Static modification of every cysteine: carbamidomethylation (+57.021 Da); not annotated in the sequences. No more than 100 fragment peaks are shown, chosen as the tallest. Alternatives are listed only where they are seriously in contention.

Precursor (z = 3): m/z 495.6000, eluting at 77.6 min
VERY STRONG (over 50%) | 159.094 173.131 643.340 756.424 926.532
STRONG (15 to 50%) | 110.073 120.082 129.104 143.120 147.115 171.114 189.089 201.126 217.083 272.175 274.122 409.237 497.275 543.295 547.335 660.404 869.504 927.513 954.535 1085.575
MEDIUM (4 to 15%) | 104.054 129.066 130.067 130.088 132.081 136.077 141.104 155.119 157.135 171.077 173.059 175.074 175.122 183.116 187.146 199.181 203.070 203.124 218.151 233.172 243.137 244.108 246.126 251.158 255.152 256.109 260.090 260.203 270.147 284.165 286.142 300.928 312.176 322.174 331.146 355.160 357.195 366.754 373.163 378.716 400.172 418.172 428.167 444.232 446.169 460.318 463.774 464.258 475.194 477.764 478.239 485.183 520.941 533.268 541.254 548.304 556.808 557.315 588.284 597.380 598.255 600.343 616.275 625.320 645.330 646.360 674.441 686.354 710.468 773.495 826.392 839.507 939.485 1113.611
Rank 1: LGDSWGILFSHPR, confident
Modifications: none | Theoretical neutral mass: 1483.7572 Da | Error: +14.1 ppm | Matched intensity: 55% | Protein: Peroxiredoxin-6 (PRDX6, P30041) | Position in protein: 29-41 | Species: Homo sapiens | Specificity: one end was not made by the enzyme | Residues whose order the peaks leave open: F9-S10
Fragment ions: 175.122 = y1+ | 272.175 = y2+ | 409.237 = y3+ | 643.340 = y5+ | 322.174 = y5++ | 756.424 = y6+ | 378.716 = y6++ | 869.504 = y7+ | 926.532 = y8+ | 463.774 = y8++ | 556.808 = y9++ | 686.354 = y12++ | 171.114 = b2+ | 286.142 = b3+ | 616.275 = b6+ | 255.152 = y2-NH3+ | 625.320 = y5-H2O+ | 548.304 = y9-NH3++ | 355.160 = b4-H2O+ | 541.254 = b5-H2O+ | 143.120 = a2+ | 588.284 = a6+ | 173.059 = internal GD | 175.074 = internal DS-CO | 203.070 = internal DS | 246.126 = internal SW-CO | 256.109 = internal SW-H2O | 260.090 = internal GDS | 274.122 = internal SW | 331.146 = internal SWG | 357.195 = internal WGI | 444.232 = internal SWGI | 446.169 = internal GDSW | 110.073 = immonium H | 120.082 = immonium F | 159.094 = immonium W | 557.315 = y9++ isotope

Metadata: Organism: Homo sapiens. Enzymatic digestion was performed using trypsin. Which instrument and fragmentation? Q Exactive and HCD.